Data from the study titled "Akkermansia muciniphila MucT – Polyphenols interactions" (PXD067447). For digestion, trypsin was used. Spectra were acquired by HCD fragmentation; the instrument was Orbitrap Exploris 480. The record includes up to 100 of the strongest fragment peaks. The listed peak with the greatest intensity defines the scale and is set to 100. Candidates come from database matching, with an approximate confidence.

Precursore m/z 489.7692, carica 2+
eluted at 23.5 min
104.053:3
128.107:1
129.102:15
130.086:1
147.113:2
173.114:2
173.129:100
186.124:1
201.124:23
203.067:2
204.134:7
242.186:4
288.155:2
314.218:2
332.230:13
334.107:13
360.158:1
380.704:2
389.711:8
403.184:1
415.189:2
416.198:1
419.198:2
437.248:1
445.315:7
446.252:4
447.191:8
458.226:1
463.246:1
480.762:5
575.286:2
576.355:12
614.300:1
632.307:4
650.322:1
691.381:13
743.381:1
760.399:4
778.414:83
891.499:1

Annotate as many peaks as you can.
147.113 (y1 +K), 204.134 (y2 +G), 332.230 (y3 +K), 445.315 (y4 +L), 576.355 (y5 +M), 691.381 (y6 +D), 778.414 (y7 +S), 389.711 (y7++), 891.499 (y8 +L), 446.252 (y8++), 201.124 (b2 +SL), 288.155 (b3 +S), 403.184 (b4 +D), 129.102 (y1-H2O), 130.086 (y1-NH3), 186.124 (y2-H2O), 314.218 (y3-H2O), 760.399 (y7-H2O), 380.704 (y7-H2O++), 437.248 (y8-H2O++), 173.129 (a2), 480.762 (precursor-H2O++), 203.067 (internal-SD), 242.186 (internal-LK), 334.107 (internal-SDM), 360.158 (internal-DML), 447.191 (internal-LSDM), 104.053 (imm. M)

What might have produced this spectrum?
SLSDMLKGK
Confidence in the match: secure

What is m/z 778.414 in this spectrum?
At m/z 778.414: y7, corresponding to the last 7 residues (SDMLKGK), charge 1+.

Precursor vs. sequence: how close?
Calculated m/z 489.7681 implies an error of +2.3 ppm.